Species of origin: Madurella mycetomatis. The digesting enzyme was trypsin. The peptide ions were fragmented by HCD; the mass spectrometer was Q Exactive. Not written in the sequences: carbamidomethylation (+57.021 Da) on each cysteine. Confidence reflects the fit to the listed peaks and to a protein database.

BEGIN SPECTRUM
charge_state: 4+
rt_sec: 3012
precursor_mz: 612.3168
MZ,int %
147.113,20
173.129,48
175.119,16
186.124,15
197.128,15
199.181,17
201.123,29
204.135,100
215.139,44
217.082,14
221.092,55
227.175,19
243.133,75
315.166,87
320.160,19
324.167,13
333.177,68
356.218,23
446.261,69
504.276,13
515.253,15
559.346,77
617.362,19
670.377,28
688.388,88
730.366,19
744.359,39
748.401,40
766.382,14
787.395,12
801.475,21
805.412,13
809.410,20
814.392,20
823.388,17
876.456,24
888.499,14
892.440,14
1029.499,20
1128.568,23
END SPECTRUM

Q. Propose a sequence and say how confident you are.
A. YGVEDKLSHVSTGGGASLELLEGK (confidence 99%)

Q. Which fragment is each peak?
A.
147.113  y1
173.129  int(LS-CO)
186.124  y2-H2O
199.181  int(LL-CO)
201.123  int(LS)
204.135  y2
215.139  int(LE-CO)
221.092  b2
227.175  int(LL)
243.133  int(LE)
315.166  y3-H2O
320.160  b3
324.167  int(SHV)
333.177  y3
356.218  int(LEL)
446.261  y4
515.253  b9^2
559.346  y5
670.377  y6-H2O
688.388  y6
744.359  b15^2
787.395  b7-H2O
801.475  y7
805.412  b7
814.392  b17-H2O^2
823.388  b17^2
888.499  y8
892.440  b8
1029.499  b9
1128.568  b10

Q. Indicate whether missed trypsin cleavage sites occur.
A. Cleavage did not occur after K6; the total is 1.